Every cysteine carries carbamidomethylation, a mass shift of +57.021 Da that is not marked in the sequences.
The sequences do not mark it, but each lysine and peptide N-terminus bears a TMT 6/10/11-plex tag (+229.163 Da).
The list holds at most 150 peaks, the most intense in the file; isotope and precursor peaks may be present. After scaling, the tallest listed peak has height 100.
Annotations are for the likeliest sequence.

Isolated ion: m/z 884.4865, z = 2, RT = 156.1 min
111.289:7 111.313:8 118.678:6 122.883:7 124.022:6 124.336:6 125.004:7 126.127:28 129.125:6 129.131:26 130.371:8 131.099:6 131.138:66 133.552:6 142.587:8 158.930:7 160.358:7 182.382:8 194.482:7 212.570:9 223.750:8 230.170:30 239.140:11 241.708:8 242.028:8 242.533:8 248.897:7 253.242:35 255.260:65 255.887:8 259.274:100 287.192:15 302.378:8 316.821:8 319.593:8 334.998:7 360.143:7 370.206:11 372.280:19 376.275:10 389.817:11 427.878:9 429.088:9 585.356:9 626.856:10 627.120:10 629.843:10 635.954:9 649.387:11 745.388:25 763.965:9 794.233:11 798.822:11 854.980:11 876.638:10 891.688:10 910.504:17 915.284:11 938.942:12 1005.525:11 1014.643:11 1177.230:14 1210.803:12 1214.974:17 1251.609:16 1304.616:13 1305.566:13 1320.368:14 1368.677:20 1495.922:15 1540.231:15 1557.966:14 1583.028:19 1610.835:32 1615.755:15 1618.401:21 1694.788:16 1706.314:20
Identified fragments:
mz,ion
126.127,reporter ion
129.125,reporter ion
129.131,reporter ion
131.138,reporter ion
230.170,whole tag
287.192,b1+
372.280,a2+
376.275,y1+
585.356,b4+
649.387,y3+
745.388,b5+
910.504,y5+
1005.525,b7+
1368.677,y9+
Candidate peptides:
  GIGQCIFNCLK | probable
Chemical formula: C72[13C]8H132N18[15N]2O20S2 | Precursor mass error: +0.4 ppm | Share of listed intensity explained: 26% | Bonds covered: 8 of 10 | Organism: Mytilus galloprovincialis | Measured neutral mass: 1766.958 Da

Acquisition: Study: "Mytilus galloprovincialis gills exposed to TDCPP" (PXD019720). Origin (species): Mytilus galloprovincialis. Recorded for this sample: run type: fraction series; material: gills; mixed conditions: control, solvent control (acetone) and TDCPP 10 µg/L at 7 and 28 days; extract: high pH reversed-phase peptide fraction; fraction: fraction 8. The digestion used trypsin. MS instrument: LTQ Orbitrap Elite.